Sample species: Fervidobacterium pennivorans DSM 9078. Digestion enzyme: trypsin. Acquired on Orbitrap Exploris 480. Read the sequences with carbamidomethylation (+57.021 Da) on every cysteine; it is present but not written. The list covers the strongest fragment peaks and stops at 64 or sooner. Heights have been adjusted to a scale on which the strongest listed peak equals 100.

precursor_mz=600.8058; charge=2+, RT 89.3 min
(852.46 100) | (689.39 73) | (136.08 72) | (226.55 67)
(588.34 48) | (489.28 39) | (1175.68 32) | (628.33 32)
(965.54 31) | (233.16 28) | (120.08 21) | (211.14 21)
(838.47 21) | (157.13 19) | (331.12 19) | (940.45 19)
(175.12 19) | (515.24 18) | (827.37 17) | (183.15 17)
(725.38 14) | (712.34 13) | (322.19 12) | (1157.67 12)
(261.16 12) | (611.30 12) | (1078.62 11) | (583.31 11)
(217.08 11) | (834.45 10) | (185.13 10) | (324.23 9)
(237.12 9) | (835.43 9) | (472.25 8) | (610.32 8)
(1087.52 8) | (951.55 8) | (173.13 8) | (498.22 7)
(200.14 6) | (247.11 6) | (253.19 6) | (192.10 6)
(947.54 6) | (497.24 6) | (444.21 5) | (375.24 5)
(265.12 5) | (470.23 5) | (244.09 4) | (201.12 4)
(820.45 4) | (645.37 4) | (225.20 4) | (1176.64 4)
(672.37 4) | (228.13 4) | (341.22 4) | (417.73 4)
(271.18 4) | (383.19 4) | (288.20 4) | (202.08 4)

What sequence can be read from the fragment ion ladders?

The precursor sits at m/z 600.8058 with charge 2+, so the neutral mass is 1199.597 Da.

The y-ion series, read from the C-terminus, with a start of 19.018 (water plus a proton):
y1 175.12: +156.10 = R
y2 322.19: +147.07 = F
y? 712.34: +390.15 = a stretch that the mass alone does not identify
y? 827.37: +115.03 = D
y? 940.45: +113.08 = L/I
y? 1087.52: +147.07 = F
Delta mass, final y ion to intact peptide (MH+): 113.08 = L/I

Combined: LFLD[gap 390.15]FR. These steps give only the mass of each gap. L is written for L/I.

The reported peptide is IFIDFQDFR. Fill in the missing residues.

FQD weighs 390.154, for the gap of 390.15.
Its calculated mass is 1199.598 Da, and the precursor gives 1199.597.

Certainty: very high
Assignments:
  120.08 imm F
  175.12 y(1)
  233.16 a(2)
  261.16 b(2)
  322.19 y(2)
  712.34 y(5)
  827.37 y(6)
  940.45 y(7)
  1087.52 y(8)